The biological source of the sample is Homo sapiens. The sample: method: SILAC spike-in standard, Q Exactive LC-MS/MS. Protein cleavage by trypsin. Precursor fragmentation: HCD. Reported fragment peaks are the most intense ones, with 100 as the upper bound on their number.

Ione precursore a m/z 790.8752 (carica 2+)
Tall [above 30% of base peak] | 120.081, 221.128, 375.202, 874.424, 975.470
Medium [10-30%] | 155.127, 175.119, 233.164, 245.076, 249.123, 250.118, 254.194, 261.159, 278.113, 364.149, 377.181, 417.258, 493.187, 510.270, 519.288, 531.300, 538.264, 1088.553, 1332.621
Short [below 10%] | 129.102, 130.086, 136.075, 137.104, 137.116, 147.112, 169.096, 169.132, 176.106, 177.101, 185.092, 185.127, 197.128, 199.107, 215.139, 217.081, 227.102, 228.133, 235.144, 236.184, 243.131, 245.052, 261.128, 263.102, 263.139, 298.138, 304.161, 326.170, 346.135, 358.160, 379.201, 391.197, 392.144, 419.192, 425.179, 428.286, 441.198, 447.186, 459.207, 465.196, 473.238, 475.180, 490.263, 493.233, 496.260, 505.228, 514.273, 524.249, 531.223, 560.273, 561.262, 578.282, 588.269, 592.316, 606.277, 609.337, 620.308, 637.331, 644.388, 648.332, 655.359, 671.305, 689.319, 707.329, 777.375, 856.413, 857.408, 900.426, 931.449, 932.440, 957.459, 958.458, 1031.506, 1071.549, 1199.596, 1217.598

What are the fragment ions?
874.424 [y7], 221.128 [a2], 975.470 [y8], 120.081 [imm. F], 364.149 [b3], 245.076 [internal-DQ(deam)], 249.123 [b2], 1088.553 [y9], 175.119 [y1], 1332.621 [y11], 493.187 [b4], 519.288 [y4], 358.160 [internal-DQ(deam)L], 648.332 [y5], 263.102 [internal-FD], 1217.598 [y10], 465.196 [a4], 392.144 [internal-FDQ(deam)], 606.277 [b5], 857.408 [y7-NH3], 459.207 [internal-DQ(deam)LT], 215.139 [internal-LT], 777.375 [y6], 346.135 [b3-H2O], 475.180 [b4-H2O], 578.282 [a5], 217.081 [internal-ES], 707.329 [b6], 197.128 [internal-LT-H2O], 304.161 [y2], 689.319 [b6-H2O], 243.131 [internal-Q(deam)L], 588.269 [b5-H2O], 958.458 [y8-NH3], 227.102 [internal-PE], 957.459 [y8-H2O], 1199.596 [y10-H2O], 856.413 [y7-H2O], 505.228 [internal-FDQ(deam)L], 199.107 [internal-TP]

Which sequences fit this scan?
TFDQ(deam)LTPEESKER
Confidence: secure
Runners-up: none close